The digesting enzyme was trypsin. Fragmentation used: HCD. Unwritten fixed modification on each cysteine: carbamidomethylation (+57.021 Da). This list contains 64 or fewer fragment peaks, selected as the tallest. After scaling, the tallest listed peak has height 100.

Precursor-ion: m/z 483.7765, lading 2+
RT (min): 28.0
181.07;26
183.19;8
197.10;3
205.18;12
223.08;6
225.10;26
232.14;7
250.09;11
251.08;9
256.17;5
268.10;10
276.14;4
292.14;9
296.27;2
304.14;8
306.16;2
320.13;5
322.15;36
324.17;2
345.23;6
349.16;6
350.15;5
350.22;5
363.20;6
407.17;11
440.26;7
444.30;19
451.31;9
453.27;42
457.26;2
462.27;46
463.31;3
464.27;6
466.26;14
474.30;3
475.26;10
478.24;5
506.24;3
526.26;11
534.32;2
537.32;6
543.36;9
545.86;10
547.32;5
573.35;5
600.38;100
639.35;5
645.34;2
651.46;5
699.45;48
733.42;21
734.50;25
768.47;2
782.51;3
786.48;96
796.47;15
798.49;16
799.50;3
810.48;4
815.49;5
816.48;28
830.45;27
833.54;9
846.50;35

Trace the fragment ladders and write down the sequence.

Precursor m/z 483.7765, charge 2+, neutral mass 965.538 Da.

y series, C-terminal residue first, counted from water plus a proton (19.018):
y2 232.14: +213.12 = a gap, perhaps G + R, or N + V
y3 345.23: +113.09 = L/I
y4 444.30: +99.07 = V
y5 543.36: +99.06 = V
y6 600.38: +57.02 = G
y7 699.45: +99.07 = V
y8 786.48: +87.03 = S
Last y -> MH+ (whole peptide): 180.07 = H with the terminal +43.01

With a proton (1.007) as the starting point, the b ladder from the N-terminus reads:
b1 181.07: +180.06 = H with the terminal +43.01
b2 268.10: +87.03 = S

Sequence with mass gaps: [+43.0058]-HSVGVVL[gap 213.12]. Any L could be I.

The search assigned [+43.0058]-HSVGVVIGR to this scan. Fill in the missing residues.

213.12 Da is GR, whose residues add up to 213.123.
Whole peptide: calculated 965.541 Da, measured 965.538.

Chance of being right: 0.99
Peak annotations: 232.14 [y2] | 345.23 [y3] | 444.30 [y4] | 543.36 [y5] | 600.38 [y6] | 699.45 [y7] | 786.48 [y8] | 181.07 [b1] | 268.10 [b2] | 768.47 [y8-H2O] | 250.09 [b2-H2O] | 349.16 [b3-H2O] | 475.26 [precursor-NH3++] | 256.17 [internal VGV]